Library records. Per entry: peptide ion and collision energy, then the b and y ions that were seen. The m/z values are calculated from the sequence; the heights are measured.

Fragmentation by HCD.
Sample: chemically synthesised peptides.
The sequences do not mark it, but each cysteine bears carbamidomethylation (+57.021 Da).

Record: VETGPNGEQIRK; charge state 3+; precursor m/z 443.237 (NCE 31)
- 550.296,10000 [y10(2+)]
- 471.262,9087 [y8(2+)]
- 499.773,7266 [y9(2+)]
- 229.118,4021 [b2]
- 730.421,3274 [y6]
- 614.818,2874 [y11(2+)]
- 844.464,1703 [y7]
- 544.357,1534 [y4]
- 303.214,1062 [y2]
- 941.516,967 [y8]
- 998.538,655 [y9]
- 147.113,650 [y1]
- 416.298,594 [y3]
- 673.399,571 [y5]
- 422.735,517 [y7(2+)]
- 365.714,400 [y6(2+)]

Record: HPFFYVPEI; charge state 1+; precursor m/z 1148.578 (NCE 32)
- 235.119,10000 [b2]
- 791.388,2847 [b6]
- 692.319,2627 [b5]
- 382.187,2529 [b3]
- 358.197,2452 [y3]
- 529.256,1802 [b4]

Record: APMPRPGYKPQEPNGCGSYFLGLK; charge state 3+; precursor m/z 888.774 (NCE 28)
- 1312.635,10000 [y12]
- 676.843,9219 [b12(2+)]
- 998.524,7666 [b9]
- 833.898,5776 [y15(2+)]
- 317.218,5127 [y3]
- 656.821,4819 [y12(2+)]
- 147.113,4768 [y1]
- 1044.475,3799 [b19(2+)]
- 1352.678,3247 [b12]
- 1203.062,3074 [b22(2+)]
- 870.429,3030 [b8]
- 1101.540,2771 [y10]
- 169.097,2561 [b2]
- 1118.009,2461 [b20(2+)]
- 430.302,2412 [y4]
- 1174.551,2255 [b21(2+)]
- 827.466,1929 [y7]
- 884.488,1699 [y8]
- 1215.583,1575 [y11]
- 1441.678,1548 [y13]
- 1056.515,1500 [y19(2+)]
- 548.292,1454 [b10(2+)]
- 612.321,1396 [b11(2+)]
- 553.292,1338 [b5]
- 782.390,1293 [b14(2+)]
- 1223.635,1155 [b11]
- 577.371,1044 [y5]
- 260.197,920 [y2]

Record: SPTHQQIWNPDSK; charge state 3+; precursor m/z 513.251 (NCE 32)
- 446.225,10000 [y4]
- 746.347,5796 [y6]
- 679.316,5591 [b6]
- 234.145,5479 [y2]
- 560.267,5059 [y5]
- 792.400,3193 [b7]
- 340.162,2083 [b6(2+)]
- 551.257,1431 [b5]
- 677.331,1146 [y11(2+)]
- 185.092,1129 [b2]
- 147.113,976 [y1]
- 349.172,974 [y3]
- 859.431,904 [y7]
- 423.199,654 [b4]
- 725.857,634 [y12(2+)]
- 626.807,497 [y10(2+)]
- 396.704,468 [b7(2+)]
- 223.616,457 [y4(2+)]
- 489.743,422 [b8(2+)]
- 212.103,413 [b4(2+)]
- 276.132,333 [b5(2+)]
- 1115.548,294 [y9]
- 546.765,290 [b9(2+)]
- 978.479,287 [b8]
- 987.489,216 [y8]
- 1092.522,184 [b9]
- 430.219,155 [y7(2+)]
- 286.140,102 [b3]
- 280.637,90 [y5(2+)]

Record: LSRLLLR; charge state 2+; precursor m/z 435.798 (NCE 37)
- 175.119,10000 [y1]
- 583.393,4431 [b5]
- 514.371,3804 [y4]
- 357.224,2164 [b3]
- 696.477,2058 [b6]
- 401.287,2020 [y3]
- 470.309,1786 [b4]
- 288.203,1218 [y2]
- 379.256,1122 [y6(2+)]
- 201.123,771 [b2]
- 335.740,612 [y5(2+)]
- 292.200,74 [b5(2+)]

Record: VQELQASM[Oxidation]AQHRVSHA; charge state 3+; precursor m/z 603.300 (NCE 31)
- 790.884,10000 [y14(2+)]
- 791.394,8682 [b14(2+)]
- 228.134,7148 [b2]
- 726.362,5190 [y13(2+)]
- 605.791,4263 [y11(2+)]
- 669.820,3748 [y12(2+)]
- 357.177,3586 [b3]
- 570.272,2871 [y10(2+)]
- 706.374,1718 [y6]
- 227.114,1454 [y2]
- 569.315,1205 [y5]
- 314.146,1166 [y3]
- 905.470,994 [y8]
- 854.913,971 [y15(2+)]
- 834.433,753 [y7]
- 1139.537,466 [y10]
- 1210.575,429 [y11]
- 453.239,378 [y8(2+)]
- 413.214,368 [y4]
- 470.261,364 [b4]
- 526.756,342 [y9(2+)]
- 1052.505,235 [y9]

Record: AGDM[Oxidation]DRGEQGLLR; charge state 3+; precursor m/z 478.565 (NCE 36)
- 458.309,10000 [y4]
- 175.119,9619 [y1]
- 464.770,8145 [y8(2+)]
- 681.825,6948 [y12(2+)]
- 522.283,6548 [y9(2+)]
- 772.431,4934 [y7]
- 595.801,4866 [y10(2+)]
- 586.367,4753 [y5]
- 129.066,4414 [b2]
- 288.203,4160 [y2]
- 653.314,2847 [y11(2+)]
- 244.093,2251 [b3]
- 401.287,1892 [y3]
- 848.320,1082 [b8]
- 715.410,850 [y6]
- 201.147,205 [y3(2+)]
- 1033.400,173 [b10]